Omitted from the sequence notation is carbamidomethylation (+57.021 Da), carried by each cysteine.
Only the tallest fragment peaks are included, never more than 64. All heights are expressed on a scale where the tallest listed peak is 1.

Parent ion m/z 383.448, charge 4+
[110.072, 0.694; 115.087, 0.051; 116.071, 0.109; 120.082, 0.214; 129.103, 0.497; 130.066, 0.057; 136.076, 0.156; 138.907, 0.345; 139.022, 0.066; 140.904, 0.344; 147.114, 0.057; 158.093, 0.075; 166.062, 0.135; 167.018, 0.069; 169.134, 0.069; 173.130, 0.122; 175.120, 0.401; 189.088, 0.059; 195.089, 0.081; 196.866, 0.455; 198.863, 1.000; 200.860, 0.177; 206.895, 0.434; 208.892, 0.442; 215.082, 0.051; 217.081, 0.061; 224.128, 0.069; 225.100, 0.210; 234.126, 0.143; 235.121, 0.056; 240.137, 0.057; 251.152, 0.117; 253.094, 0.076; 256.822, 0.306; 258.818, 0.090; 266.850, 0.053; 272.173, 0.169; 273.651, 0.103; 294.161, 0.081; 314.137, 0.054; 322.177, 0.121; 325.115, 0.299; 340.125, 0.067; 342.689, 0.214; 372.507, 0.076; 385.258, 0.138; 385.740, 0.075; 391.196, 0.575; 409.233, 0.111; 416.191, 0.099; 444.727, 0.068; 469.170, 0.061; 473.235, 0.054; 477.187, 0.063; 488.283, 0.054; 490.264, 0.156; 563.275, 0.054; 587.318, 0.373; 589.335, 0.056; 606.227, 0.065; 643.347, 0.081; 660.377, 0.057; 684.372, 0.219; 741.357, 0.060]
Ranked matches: {"LHSHDEKPPVSER": 0.99}
Molecular formula: C65H103N21O22; Matched intensity: 29%; Source protein: Dolichyl-phosphate-mannose--protein mannosyltransferase 1 (PMT1, O74189); Species: Candida albicans
Fragment annotation:
* 175.12 = y1
* 391.20 = y3
* 490.26 = y4
* 587.32 = y5
* 294.16 = y5++
* 684.37 = y6
* 342.69 = y6++
* 473.24 = y12+++
* 251.15 = b2
* 158.09 = y1-NH3
* 340.13 = internal SHD
* 469.17 = internal SHDE
* 477.19 = internal HSHD
* 110.07 = Imm-H

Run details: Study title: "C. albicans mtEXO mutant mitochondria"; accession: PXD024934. Organism: Candida albicans. Sample conditions: material: isolated mitochondria; extract: FASP trypsin digest. Proteolysis: trypsin. Instrument: LTQ Orbitrap Elite, HCD.